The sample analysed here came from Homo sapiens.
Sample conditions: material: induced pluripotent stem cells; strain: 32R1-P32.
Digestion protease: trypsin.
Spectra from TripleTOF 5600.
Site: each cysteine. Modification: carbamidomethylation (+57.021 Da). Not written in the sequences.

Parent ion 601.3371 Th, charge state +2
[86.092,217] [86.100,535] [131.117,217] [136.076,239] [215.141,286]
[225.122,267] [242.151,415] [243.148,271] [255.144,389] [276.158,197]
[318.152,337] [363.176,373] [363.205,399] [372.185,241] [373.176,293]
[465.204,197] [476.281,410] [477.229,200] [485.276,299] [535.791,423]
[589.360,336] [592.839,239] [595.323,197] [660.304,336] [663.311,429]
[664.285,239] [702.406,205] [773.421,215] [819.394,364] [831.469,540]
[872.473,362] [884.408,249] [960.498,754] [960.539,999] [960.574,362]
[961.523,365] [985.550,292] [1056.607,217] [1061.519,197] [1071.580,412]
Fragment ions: y2 at 276.158, y4 at 476.281, y5 at 589.360, y7 at 831.469, y8 at 960.539, b2 at 242.151, y9-NH3 at 1071.580, y9-H2O++ at 535.791, b2-NH3 at 225.122, b5-H2O at 595.323, precursor-NH3++ at 592.839, Imm-L/I at 86.100
Candidate: LQEEILLSEK
P(correct): 99%
Modified residues: none
Chemical formula: C53H92N12O19
Calculated mass: 1200.6602 Da
Mass error: -0.4 ppm
Share of listed intensity explained: 37%
Bond coverage: 5 of 9
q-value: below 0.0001
From protein: Chromatin remodeling regulator CECR2 (CECR2, Q9BXF3)
Location: 210-219
Organism: Homo sapiens
Residues the ladder does not order: L1-Q2, E4-I5, L7-S8, E9-K10